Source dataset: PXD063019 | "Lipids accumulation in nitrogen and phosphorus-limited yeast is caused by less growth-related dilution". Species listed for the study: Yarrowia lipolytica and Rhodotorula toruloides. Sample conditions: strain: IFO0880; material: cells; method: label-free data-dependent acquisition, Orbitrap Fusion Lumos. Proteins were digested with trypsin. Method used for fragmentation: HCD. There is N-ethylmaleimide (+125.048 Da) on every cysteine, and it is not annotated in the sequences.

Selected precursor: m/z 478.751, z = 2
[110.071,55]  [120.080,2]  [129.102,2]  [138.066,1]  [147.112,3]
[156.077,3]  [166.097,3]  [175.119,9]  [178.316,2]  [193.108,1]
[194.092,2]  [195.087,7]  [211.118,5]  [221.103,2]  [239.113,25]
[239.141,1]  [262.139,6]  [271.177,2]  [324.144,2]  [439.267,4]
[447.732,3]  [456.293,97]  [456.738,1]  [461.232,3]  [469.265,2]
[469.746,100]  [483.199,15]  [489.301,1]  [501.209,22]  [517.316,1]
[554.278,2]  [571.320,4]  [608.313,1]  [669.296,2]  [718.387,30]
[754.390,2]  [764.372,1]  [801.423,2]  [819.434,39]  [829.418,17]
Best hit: HTFDPALR [0.99]
Formula: C43H65N13O12
Explained intensity: 86%
Cleavages seen: 6 of 7
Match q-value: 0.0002
Peak assignments:
[110.071,55] [imm(H)]  [120.080,2] [imm(F)]  [129.102,2] [unassigned]  [138.066,1] [unassigned]  [147.112,3] [unassigned]
[156.077,3] [unassigned]  [166.097,3] [unassigned]  [175.119,9] [y1]  [178.316,2] [unassigned]  [193.108,1] [unassigned]
[194.092,2] [unassigned]  [195.087,7] [unassigned]  [211.118,5] [a2]  [221.103,2] [b2-H2O]  [239.113,25] [b2]
[239.141,1] [unassigned]  [262.139,6] [unassigned]  [271.177,2] [y2-NH3]  [324.144,2] [unassigned]  [439.267,4] [y4-NH3]
[447.732,3] [unassigned]  [456.293,97] [y4]  [456.738,1] [unassigned]  [461.232,3] [unassigned]  [469.265,2] [unassigned]
[469.746,100] [p-H2O++]  [483.199,15] [b4-H2O]  [489.301,1] [unassigned]  [501.209,22] [b4]  [517.316,1] [unassigned]
[554.278,2] [unassigned]  [571.320,4] [y5]  [608.313,1] [unassigned]  [669.296,2] [b6]  [718.387,30] [y6]
[754.390,2] [unassigned]  [764.372,1] [b7-H2O]  [801.423,2] [y7-H2O]  [819.434,39] [y7]  [829.418,17] [unassigned]